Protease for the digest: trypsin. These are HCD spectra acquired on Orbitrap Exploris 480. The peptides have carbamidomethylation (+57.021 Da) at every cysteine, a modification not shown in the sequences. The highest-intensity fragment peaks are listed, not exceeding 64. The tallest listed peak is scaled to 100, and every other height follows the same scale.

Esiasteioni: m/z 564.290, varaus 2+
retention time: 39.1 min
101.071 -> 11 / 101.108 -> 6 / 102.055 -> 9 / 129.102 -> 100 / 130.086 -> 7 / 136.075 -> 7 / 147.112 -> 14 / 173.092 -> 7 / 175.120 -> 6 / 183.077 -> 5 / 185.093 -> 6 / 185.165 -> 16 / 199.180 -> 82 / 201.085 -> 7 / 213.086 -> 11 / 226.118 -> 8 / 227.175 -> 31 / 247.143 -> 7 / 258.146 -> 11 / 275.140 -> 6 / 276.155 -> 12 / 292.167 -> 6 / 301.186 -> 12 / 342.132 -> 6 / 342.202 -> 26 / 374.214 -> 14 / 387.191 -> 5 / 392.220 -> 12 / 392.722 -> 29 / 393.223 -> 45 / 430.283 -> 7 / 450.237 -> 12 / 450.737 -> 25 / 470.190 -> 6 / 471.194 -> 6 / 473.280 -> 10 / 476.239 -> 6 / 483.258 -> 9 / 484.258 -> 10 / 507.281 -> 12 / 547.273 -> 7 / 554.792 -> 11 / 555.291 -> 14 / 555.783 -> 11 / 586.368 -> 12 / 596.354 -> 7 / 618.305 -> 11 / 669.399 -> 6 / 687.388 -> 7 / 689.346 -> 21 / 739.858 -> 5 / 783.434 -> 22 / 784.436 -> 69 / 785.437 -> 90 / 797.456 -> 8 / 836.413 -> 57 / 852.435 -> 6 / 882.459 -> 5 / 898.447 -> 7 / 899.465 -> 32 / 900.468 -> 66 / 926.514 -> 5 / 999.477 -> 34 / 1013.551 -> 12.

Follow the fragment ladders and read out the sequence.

Given a precursor m/z of 564.290 and a charge of 2+, the neutral mass equals 1126.565 Da.

The y series goes from the C-terminus, and its starting value is water plus a proton (19.018):
y1 147.112: +128.094 = K
y2 276.155: +129.043 = E
y4 476.239: +200.084 = a mass that would fit A + E
y5 547.273: +71.034 = A
y6 618.305: +71.032 = A
y7 689.346: +71.041 = A
y8 836.413: +147.067 = F
y9 999.477: +163.064 = Y
From the last y ion to the whole peptide (MH+): 128.10 = K

b series | from N-terminus | start H+ (1.007):
b2 292.167: +291.160 = a mass that would fit K + Y
b(n) 852.435: +560.268 = a gap of unknown composition
The last b ion falls 257.13 short of MH+ minus water, which corresponds to a mass that would fit A + W, or E + K

These singly charged ions give only part of the sequence: KYFAAA[200.084 Da]EK.

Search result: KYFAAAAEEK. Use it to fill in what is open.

200.084: AE, 200.080 by calculation
Whole peptide: calculated 1126.566 Da, measured 1126.565.

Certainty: very high, 99%
Labelled peaks: 101.108 [a1+] | 102.055 [imm(E)] | 129.102 [y1-H2O+] | 130.086 [y1-NH3+] | 136.075 [imm(Y)] | 147.112 [y1+] | 258.146 [y2-H2O+] | 275.140 [b2-NH3+] | 276.155 [y2+] | 292.167 [b2+] | 387.191 [y3-H2O+] | 476.239 [y4+] | 547.273 [y5+] | 555.291 [prec-H2O++] | 555.783 [prec-NH3++] | 618.305 [y6+] | 689.346 [y7+] | 836.413 [y8+] | 852.435 [b8+] | 999.477 [y9+]